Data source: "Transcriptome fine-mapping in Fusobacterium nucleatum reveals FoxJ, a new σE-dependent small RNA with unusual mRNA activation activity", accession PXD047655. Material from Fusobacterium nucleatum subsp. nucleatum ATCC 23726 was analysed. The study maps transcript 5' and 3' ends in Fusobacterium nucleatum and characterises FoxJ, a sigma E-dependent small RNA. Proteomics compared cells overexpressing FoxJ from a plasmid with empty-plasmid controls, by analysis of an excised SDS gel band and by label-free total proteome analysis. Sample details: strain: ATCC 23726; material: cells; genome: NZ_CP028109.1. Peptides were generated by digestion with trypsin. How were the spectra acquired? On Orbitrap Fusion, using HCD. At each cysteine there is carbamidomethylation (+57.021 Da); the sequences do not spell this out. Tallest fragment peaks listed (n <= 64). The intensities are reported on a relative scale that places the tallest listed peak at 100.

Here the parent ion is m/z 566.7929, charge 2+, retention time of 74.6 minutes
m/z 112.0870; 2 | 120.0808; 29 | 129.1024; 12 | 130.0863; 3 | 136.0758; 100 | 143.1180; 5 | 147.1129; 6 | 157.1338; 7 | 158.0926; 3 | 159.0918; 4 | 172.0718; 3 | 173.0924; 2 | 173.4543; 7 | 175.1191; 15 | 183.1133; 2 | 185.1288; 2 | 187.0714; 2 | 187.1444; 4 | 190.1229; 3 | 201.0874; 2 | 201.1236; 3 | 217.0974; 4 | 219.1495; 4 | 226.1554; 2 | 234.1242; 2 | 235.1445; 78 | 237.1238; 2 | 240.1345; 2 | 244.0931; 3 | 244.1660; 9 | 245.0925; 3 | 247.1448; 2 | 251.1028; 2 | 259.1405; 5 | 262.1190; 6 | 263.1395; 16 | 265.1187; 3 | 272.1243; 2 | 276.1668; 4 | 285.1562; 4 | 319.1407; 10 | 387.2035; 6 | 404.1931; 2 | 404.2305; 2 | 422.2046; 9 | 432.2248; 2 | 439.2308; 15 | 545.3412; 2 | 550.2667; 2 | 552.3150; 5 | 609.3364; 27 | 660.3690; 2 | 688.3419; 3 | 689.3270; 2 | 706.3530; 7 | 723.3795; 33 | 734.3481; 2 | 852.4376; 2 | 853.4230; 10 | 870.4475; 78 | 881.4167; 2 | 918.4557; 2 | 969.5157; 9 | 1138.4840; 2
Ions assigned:
y1 +R: 175.1191
y2 +T: 276.1668
y3 +Y: 439.2308
y4 +I: 552.3150
y5 +G: 609.3364
y6 +N: 723.3795
y7 +F: 870.4475
y8 +V: 969.5157
b2 +YV: 263.1395
y1-NH3: 158.0926
y2-NH3: 259.1405
y3-NH3: 422.2046
y6-NH3: 706.3530
y7-H2O: 852.4376
y7-NH3: 853.4230
a2: 235.1445
internal-NG: 172.0718
internal-VF-CO: 219.1495
internal-FN-CO: 234.1242
internal-YT-CO: 237.1238
internal-VF: 247.1448
internal-FN: 262.1190
internal-YT: 265.1187
internal-NGI: 285.1562
internal-FNG: 319.1407
internal-FNGI: 432.2248
immonium R-NH3: 112.0870
immonium F: 120.0808
immonium Y: 136.0758
Proposed peptide: YVFNGIYTR
Conf.: 0.99
Theoretical neutral mass: 1131.5713 Da
Precursor error: -0.0 ppm
Bond coverage: 8 of 8
Protein: Outer membrane autotransporter barrel domain protein (HMPREF0397_0489, D5RBA4)
Species: Fusobacterium nucleatum
Residues the ladder does not order: none